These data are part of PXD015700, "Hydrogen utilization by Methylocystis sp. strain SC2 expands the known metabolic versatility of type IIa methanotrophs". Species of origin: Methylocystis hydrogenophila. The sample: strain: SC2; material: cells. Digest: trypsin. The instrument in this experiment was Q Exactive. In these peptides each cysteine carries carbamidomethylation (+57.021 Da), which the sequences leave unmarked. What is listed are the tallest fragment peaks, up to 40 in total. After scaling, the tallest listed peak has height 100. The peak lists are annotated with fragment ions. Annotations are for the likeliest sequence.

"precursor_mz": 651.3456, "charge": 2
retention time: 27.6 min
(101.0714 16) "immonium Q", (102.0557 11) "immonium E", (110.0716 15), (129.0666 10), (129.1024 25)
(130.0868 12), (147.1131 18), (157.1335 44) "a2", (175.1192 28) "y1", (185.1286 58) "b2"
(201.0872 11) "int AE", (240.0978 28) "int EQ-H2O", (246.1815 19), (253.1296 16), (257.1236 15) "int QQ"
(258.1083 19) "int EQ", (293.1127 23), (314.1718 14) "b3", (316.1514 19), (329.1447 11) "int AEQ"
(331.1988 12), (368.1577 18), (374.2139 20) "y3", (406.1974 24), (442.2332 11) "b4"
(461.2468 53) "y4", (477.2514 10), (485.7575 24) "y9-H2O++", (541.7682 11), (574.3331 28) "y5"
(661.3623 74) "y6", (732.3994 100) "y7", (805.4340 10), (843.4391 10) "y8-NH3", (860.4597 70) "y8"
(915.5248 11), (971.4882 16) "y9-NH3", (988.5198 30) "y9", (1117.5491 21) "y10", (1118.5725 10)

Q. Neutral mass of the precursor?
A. First m/z − 1.00728, then × 2: 1300.677 Da.

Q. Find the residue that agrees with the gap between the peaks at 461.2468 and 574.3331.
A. The match is leucine or isoleucine (L/I): gap 113.0863, residue mass 113.0841.

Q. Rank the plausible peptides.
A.
- LAEQQASLSAQR, probability 99%

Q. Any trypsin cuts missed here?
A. No missed cleavages.